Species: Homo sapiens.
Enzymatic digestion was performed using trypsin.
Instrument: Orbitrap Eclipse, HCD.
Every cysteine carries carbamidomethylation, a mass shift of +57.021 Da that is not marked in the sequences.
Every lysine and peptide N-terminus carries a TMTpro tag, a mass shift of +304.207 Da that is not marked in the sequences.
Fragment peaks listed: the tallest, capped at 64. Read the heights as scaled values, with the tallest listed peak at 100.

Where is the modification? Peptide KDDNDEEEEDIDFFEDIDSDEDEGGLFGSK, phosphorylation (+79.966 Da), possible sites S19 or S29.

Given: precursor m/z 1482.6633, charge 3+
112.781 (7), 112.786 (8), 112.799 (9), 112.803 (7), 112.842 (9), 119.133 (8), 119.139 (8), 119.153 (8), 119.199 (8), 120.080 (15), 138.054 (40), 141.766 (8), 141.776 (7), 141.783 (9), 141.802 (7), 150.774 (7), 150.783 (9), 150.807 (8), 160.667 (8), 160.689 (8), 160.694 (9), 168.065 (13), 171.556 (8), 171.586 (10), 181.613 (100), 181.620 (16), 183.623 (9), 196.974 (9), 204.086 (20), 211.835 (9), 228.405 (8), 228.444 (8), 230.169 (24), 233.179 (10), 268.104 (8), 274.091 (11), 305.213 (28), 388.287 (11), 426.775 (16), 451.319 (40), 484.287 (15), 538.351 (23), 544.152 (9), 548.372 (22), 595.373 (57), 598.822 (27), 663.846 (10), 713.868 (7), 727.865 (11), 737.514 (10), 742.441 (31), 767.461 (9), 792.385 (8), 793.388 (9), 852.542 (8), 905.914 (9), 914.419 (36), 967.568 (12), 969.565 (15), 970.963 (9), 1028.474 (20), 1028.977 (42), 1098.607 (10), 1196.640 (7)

When tested against y2 at 538.351, y3 at 595.373 and y4 at 742.441, the placement at S19 holds and the placement at S29 does not. Answer: S19 (KDDNDEEEEDIDFFEDIDS[Phospho]DEDEGGLFGSK).

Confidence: 0.99
Fragment ions:
120.080	F immonium
305.213	tag ion
426.775	b2++
451.319	y1
484.287	b3++
538.351	y2
595.373	y3
598.822	b5++
727.865	b7++
737.514	b1
742.441	y4
792.385	b8++
852.542	b2
905.914	b10-NH3++
914.419	b10++
967.568	b3
969.565	y7
970.963	b11++
1028.474	b12++
1028.977	b12++ M+1
1098.607	y8
1196.640	b5